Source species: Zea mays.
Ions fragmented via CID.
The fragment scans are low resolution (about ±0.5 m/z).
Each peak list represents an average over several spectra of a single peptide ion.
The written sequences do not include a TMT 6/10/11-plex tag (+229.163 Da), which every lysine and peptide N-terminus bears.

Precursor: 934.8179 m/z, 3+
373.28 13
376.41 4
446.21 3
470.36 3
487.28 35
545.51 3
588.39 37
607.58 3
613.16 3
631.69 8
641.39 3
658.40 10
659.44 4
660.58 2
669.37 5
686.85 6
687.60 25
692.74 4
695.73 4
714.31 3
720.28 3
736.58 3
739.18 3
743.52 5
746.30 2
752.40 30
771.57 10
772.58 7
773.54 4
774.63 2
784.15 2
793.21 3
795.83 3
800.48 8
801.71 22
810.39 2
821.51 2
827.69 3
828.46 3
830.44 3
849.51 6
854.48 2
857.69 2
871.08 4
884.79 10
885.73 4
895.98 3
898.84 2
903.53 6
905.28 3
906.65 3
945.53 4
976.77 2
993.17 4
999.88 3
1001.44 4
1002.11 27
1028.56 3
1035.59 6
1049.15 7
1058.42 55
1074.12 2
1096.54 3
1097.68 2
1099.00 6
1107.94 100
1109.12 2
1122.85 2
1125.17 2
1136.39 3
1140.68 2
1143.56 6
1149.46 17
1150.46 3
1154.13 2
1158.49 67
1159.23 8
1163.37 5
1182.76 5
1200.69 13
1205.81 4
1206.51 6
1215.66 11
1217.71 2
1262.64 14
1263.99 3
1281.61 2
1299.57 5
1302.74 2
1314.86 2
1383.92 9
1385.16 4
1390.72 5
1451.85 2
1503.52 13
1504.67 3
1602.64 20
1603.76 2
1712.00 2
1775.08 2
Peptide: M(ox)TEEIGEQVQIVGDDLLVTNPTR - secure, 99%
Modifications: oxidation on M1 | Molecular formula: C116[13C]4H201N30[15N]O43S | Calculated monoisotopic mass: 2801.4320 Da | Protein: Enolase 2 (ENO2, P42895) | Location: 316-338 | Organism: Zea mays | Order not fixed by the main ion series: M1-I5, G6-E7, Q8-V9, P21-R23
Annotated peaks: [(373.28, "y3"), (487.28, "y4"), (588.39, "y5"), (669.37, "y6-H2O"), (752.40, "b11++"), (800.48, "y7"), (801.71, "b12++"), (830.44, "b13++"), (849.51, "b5"), (884.79, "y16++"), (945.53, "b15++"), (1002.11, "b16++"), (1028.56, "y9"), (1035.59, "b7"), (1058.42, "b17++"), (1107.94, "b18++"), (1143.56, "y10"), (1158.49, "b19++"), (1200.69, "y11"), (1215.66, "b20++"), (1262.64, "b9"), (1390.72, "b10")]